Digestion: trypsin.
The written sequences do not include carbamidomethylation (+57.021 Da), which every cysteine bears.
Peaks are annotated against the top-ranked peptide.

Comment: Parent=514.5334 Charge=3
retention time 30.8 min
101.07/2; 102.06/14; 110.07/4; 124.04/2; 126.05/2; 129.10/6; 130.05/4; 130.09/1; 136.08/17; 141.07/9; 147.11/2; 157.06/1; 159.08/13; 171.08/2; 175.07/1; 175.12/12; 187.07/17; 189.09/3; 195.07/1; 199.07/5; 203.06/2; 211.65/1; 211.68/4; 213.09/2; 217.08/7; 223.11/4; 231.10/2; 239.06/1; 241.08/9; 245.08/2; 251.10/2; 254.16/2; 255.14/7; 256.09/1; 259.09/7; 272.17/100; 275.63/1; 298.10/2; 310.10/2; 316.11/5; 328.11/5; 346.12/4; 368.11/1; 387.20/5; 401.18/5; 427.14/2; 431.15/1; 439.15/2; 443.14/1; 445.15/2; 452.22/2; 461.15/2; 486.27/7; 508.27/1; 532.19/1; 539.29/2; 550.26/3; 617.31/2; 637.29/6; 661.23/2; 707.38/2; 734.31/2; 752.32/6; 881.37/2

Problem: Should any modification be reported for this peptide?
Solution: No.

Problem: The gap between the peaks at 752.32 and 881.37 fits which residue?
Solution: That is a gap of 129.05, so it matches glutamate (E) (residue mass 129.04).

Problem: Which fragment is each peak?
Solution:
  175.12 y1
  272.17 y2
  387.20 y3
  550.26 y4
  275.63 y4 2+
  637.29 y5
  752.32 y6
  881.37 y7
  187.07 b2
  316.11 b3
  445.15 b4
  532.19 b5
  661.23 b6
  254.16 y2-H2O
  255.14 y2-NH3
  734.31 y6-H2O
  298.10 b3-H2O
  427.14 b4-H2O
  159.08 a2
  175.07 internal DS-CO
  189.09 internal ES-CO
  199.07 internal ES-H2O
  203.06 internal DS
  213.09 internal DP
  217.08 internal ES
  223.11 internal SY-CO
  231.10 internal EE-CO
  241.08 internal EE-H2O
  245.08 internal ED
  251.10 internal SY
  259.09 internal EE
  328.11 internal EES-H2O
  346.12 internal EES
  461.15 internal SEED
  102.06 immonium E
  136.08 immonium Y

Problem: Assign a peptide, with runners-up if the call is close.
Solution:
1. GEEESEEDSYDPR, 0.99

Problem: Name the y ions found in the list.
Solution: y1, y2, y3, y4, y5, y6 and y7.

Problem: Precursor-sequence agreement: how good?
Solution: The calculated m/z comes out at 514.5340, for an error of -1.1 ppm.